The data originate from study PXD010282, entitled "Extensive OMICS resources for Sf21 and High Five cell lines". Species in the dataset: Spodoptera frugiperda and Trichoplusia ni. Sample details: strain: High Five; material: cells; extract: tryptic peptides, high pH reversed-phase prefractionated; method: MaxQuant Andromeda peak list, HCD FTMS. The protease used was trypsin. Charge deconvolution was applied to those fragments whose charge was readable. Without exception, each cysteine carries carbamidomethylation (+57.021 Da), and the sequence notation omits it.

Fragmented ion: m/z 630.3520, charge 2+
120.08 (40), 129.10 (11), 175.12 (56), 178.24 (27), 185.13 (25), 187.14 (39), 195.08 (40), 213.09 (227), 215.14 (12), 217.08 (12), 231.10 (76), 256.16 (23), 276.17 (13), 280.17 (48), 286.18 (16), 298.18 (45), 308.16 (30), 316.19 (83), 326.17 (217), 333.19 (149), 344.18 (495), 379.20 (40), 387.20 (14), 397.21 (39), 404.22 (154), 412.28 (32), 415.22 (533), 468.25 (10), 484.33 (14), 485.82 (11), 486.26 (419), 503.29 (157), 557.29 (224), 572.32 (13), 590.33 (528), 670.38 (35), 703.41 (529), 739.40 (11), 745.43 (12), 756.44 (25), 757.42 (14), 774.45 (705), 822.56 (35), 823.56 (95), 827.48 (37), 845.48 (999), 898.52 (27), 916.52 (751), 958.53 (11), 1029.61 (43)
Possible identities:
#1 (+42.01)-STLAAALSVAGTR | 0.99
Modified residues: acetylation on the N-terminus | Chemical formula: C53H94N16O19 | Error: +1.1 ppm | Explained intensity: 93% | Bond coverage: 11 of 12 | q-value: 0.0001 | Protein match: T-complex protein 1 subunit alpha (LOC113496858, A0A7E5VV65) | Taxon: Trichoplusia ni | Precursor neutral mass: 1258.689 Da
Fragment annotation: y9 = 845.48; y10 = 916.52; y8 = 774.45; b4 = 415.22; y7 = 703.41; y6 = 590.33; b3 = 344.18; b5 = 486.26; b2-H2O = 213.09; b6 = 557.29; b3-H2O = 326.17; y5 = 503.29; y4 = 404.22; y3 = 333.19; a3 = 316.19; b2 = 231.10; y1 = 175.12; y11 = 1029.61; b4-H2O = 397.21; internal-TL-CO = 187.14; y9-H2O = 827.48; b7 = 670.38; y10-H2O = 898.52; y8-H2O = 756.44; internal-LA = 185.13; internal-LAA = 256.16; internal-TLA = 286.18; y4-NH3 = 387.20; y2 = 276.17; y6-H2O = 572.32; internal-TL = 215.14; b8-H2O = 739.40; b5-H2O = 468.25